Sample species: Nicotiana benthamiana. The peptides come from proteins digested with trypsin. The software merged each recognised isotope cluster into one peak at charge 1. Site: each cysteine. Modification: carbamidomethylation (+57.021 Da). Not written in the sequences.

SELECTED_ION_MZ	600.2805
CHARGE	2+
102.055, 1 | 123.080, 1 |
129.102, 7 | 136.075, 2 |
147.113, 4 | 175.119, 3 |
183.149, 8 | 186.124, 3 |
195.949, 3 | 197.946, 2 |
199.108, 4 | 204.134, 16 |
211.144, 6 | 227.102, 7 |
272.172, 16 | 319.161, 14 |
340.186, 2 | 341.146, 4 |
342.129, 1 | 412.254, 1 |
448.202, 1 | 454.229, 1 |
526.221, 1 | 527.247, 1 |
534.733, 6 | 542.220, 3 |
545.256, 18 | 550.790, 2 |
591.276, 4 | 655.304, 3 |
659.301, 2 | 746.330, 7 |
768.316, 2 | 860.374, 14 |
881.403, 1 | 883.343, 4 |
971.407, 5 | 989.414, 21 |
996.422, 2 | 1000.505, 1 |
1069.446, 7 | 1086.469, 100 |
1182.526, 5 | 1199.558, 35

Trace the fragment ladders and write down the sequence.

The precursor's neutral mass is 1198.546 Da, given m/z 600.2805 and charge 2+.

Reading the y ions from the C-terminus, with water plus a proton (19.018) as the start:
y1 147.113: +128.095 = K
y2 204.134: +57.021 = G
y3 319.161: +115.027 = perhaps D
y4 448.202: +129.041 = E
y5 545.256: +97.054 = P
y6 659.301: +114.045 = N
y7 746.330: +87.029 = S
y8 860.374: +114.044 = N
y9 989.414: +129.040 = E
y10 1086.469: +97.055 = P
Gap from the last y ion to MH+: 113.08 = L/I

b fragments, read from the N-terminus, starting with one proton (1.007):
b2 211.144: +210.137 = a gap (could be L/I + P, in either order)
b3 340.186: +129.042 = E
b4 454.229: +114.043 = N
b6 655.304: +201.075 = a gap (could be N + S, in either order)
b8 881.403: +226.099 = a gap (could be E + P, in either order)
b9 996.422: +115.019 = perhaps D
From the last b ion up to MH+ less water: 185.12 = a gap (could be G + K, in either order)

Together the steps give LPENSNPE[115.019]GK, with each open stretch written as its mass. Each L may be isoleucine.

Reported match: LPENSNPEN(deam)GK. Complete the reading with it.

N(deam) accounts for the 115.019 gap (calc. 115.027).
Whole peptide: calculated 1198.547 Da, measured 1198.546.

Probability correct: 99%
Interpreted peaks: imm E = 102.055 | y1-18 = 129.102 | y1 = 147.113 | a2 = 183.149 | y2-18 = 186.124 | int(PE-28) = 199.108 | y2 = 204.134 | b2 = 211.144 | int(PE) = 227.102 | y3 = 319.161 | b3 = 340.186 | int(PEN) = 341.146 | int(PEN(deam)) = 342.129 | y4 = 448.202 | b4 = 454.229 | y5-18 = 527.247 | y10-18(2+) = 534.733 | int(PENSN) = 542.220 | y5 = 545.256 | prec-18(2+) = 591.276 | b6 = 655.304 | y6 = 659.301 | y7 = 746.330 | y8 = 860.374 | b8 = 881.403 | y9-18 = 971.407 | y9 = 989.414 | b9 = 996.422 | y10-17 = 1069.446 | y10 = 1086.469 | prec = 1199.558